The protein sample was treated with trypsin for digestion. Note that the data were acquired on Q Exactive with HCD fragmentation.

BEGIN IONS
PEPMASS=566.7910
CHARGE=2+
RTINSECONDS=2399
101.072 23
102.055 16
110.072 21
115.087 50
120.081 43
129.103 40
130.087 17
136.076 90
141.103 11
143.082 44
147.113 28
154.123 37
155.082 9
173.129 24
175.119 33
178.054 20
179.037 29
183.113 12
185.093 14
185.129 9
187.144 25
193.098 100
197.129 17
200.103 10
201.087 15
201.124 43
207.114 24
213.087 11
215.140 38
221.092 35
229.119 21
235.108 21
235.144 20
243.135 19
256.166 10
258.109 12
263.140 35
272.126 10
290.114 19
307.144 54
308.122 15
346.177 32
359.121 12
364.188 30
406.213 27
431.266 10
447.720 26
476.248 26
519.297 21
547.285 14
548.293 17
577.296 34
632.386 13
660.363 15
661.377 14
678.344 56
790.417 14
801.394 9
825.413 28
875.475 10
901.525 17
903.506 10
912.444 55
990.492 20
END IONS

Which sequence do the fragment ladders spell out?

Neutral mass 1131.567 Da (precursor m/z 566.7910, 2+).

Reading the y ions from the C-terminus, with water plus a proton (19.018) as the start:
y1 147.113: +128.095 = K
y2 307.144: +160.031 = C(+57.02)
y3 406.213: +99.069 = V
y4 519.297: +113.084 = L/I
y5 632.386: +113.089 = L/I
y7 875.475: +243.089 = a gap that may be D + Q, or E + N, or G + W (this step gives no order)
y8 990.492: +115.017 = D
Last y ion to MH+: 142.08 = perhaps A + A

b-ion series, N-terminus onward, starting at 1.007 (a proton):
b2 143.082: +142.075 = perhaps A + A
b3 258.109: +115.027 = D

From these steps alone: [gap 142.075]D[gap 243.089]LLVC[Carbamidomethyl]K. Mass does not tell L from I, so L stands for either.

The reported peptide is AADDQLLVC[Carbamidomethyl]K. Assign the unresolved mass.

Gap 142.075 -> AA (142.074)
Gap 243.089 -> DQ (243.086)
Whole peptide: calculated 1131.559 Da, measured 1131.567.

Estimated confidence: high
What each peak is: y1 at 147.11, y2 at 307.14, y3 at 406.21, y4 at 519.30, y5 at 632.39, y7 at 875.48, y8 at 990.49, b2 at 143.08, b3 at 258.11, y1-H2O at 129.10, y1-NH3 at 130.09, y2-NH3 at 290.11, a2 at 115.09, Q immonium at 101.07